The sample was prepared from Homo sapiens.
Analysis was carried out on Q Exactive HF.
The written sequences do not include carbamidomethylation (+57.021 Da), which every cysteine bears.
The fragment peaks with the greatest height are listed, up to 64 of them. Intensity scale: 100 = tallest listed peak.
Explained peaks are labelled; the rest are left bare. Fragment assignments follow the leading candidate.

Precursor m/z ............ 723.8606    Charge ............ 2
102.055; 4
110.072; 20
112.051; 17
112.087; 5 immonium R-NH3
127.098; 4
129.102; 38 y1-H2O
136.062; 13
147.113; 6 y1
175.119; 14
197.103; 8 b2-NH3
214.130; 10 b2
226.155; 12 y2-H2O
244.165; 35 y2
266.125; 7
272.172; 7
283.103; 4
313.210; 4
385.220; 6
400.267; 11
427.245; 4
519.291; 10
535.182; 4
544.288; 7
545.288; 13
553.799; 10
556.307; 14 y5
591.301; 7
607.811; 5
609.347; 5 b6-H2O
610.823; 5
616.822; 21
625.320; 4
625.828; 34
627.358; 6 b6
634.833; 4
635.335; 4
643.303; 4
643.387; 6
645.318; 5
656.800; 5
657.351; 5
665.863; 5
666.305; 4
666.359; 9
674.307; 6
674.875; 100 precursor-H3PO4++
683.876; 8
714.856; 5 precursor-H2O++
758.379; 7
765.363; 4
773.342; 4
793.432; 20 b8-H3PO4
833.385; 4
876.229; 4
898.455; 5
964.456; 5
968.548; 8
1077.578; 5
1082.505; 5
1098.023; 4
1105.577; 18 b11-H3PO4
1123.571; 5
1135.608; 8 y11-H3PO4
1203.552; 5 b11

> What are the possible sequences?
GRPSKTPS[+79.9663]PSQPK
Estimated confidence: fairly high, 90%
Not ruled out: GRPSKT[+79.9663]PSPSQPK (very low, 5%)
Localization is not certain.

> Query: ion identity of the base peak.
The ion observed at m/z 674.875 is precursor-H3PO4++. It represents the whole peptide after loss of phosphoric acid.

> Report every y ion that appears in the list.
y1, y2 and y5.

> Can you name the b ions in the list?
b2, b6 and b11.

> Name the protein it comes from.
Sister chromatid cohesion protein PDS5 homolog B (PDS5B, Q9NTI5), residues 1376 to 1388.